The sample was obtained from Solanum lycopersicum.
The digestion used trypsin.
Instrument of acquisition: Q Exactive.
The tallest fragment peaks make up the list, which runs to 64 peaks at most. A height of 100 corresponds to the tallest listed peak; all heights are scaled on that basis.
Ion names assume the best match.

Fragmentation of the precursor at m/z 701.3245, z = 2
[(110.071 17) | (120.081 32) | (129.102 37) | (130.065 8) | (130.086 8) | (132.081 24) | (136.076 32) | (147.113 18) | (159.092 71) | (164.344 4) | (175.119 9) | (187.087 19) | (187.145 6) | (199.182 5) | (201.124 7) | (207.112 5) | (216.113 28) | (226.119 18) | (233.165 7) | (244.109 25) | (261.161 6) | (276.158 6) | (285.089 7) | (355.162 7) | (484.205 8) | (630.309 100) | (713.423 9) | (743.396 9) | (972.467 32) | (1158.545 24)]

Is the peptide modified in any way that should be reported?
None.

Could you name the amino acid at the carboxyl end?
Lysine (K)

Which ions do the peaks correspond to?
y5 (630.309), immonium W (159.092), y1-H2O (129.102), y8 (972.467), a2 (216.113), b2 (244.109), y9 (1158.545), int. PQ (226.119), y1 (147.113), y6 (743.396), int. PQEE (484.205), y1-NH3 (130.086), int. PQE (355.162), y2 (276.158)

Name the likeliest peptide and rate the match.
{"GWWDNLPQEEK": "confident"}

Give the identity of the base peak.
The signal at m/z 630.309 is annotated y5: the last 5 residues (PQEEK), charge 1+.

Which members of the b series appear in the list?
b2.

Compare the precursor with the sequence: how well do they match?
Theoretical m/z = 701.3253, thus error = -1.2 ppm.

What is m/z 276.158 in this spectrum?
The peak at m/z 276.158 comes from y2, that is, the last 2 residues (EK), charge 1+.